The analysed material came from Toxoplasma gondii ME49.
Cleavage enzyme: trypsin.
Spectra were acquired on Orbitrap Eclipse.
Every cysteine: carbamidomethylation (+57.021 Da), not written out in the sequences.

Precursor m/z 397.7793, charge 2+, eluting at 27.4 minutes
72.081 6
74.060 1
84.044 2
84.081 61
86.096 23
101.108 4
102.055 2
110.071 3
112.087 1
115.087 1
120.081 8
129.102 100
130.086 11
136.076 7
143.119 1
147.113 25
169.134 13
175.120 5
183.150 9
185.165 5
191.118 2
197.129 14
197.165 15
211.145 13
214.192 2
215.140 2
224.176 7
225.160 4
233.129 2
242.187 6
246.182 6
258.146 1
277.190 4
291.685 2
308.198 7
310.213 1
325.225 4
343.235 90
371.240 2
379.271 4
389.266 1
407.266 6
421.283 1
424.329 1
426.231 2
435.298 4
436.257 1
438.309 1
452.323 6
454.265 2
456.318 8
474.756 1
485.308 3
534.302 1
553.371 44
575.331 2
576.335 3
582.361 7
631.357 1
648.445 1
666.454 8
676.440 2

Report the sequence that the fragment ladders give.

The precursor ion (m/z 397.7793, charge 2+) has a neutral mass of 793.544 Da.

y series, reading in from the C-terminus, initial value water plus a proton (19.018):
y1 147.113: +128.095 = K
y2 246.182: +99.069 = V
y3 343.235: +97.053 = P
y4 456.318: +113.083 = L/I
y5 553.371: +97.053 = P
y6 666.454: +113.083 = L/I
Delta mass, final y ion to intact peptide (MH+): 128.10 = K

b series, reading in from the N-terminus, initial value a proton (1.007):
b2 242.187: +241.180 = perhaps K + L/I (order unknown)
b4 452.323: +210.136 = perhaps L/I + P (order unknown)
b6 648.445: +196.122 = perhaps P + V (order unknown)
From the final b ion to the whole peptide (MH+ minus water): 128.10 = K

Spectrum assigned to KLPLPVK (calc. 793.543 Da). The mass differences alone cannot distinguish L from I.

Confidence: confident, 99%
What each peak is:
imm. V	72.081
imm. K-NH3	84.081
imm. L/I	86.096
a(1)	101.108
y(1)-H2O	129.102
y(1)-NH3	130.086
y(1)	147.113
internal-PV-CO	169.134
internal-LP-CO	183.150
internal-PV	197.129
internal-LP	211.145
a(2)	214.192
b(2)-H2O	224.176
b(2)-NH3	225.160
b(2)	242.187
y(2)	246.182
y(5)++	277.190
internal-PLP	308.198
internal-LPV	310.213
y(3)-H2O	325.225
y(3)	343.235
parent-NH3++	389.266
internal-PLPV	407.266
internal-LPLP	421.283
a(4)	424.329
b(4)-NH3	435.298
y(4)-H2O	438.309
b(4)	452.323
y(4)	456.318
y(5)	553.371
b(6)	648.445
y(6)	666.454